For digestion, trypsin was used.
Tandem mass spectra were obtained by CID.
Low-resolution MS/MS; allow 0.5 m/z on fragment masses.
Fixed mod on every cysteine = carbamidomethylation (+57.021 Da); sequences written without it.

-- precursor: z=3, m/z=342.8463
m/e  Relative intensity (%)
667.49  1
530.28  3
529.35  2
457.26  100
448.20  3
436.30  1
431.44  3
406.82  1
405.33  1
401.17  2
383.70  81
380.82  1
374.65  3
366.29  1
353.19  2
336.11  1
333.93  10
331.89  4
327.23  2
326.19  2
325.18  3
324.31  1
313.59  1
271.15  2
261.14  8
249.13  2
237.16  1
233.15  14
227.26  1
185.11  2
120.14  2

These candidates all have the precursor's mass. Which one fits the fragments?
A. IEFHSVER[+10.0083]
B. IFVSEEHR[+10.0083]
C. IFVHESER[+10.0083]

Answer: C
b and y ions that find a matching peak: 2 for A, 6 for B and 10 for C.

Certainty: firm, 99%
Labelled peaks: a2 233.15, b2 261.14, y5-H2O++ 325.18, y5++ 333.93, y6-H2O++ 374.65, y6++ 383.70, y7-H2O++ 448.20, y7++ 457.26, y4 530.28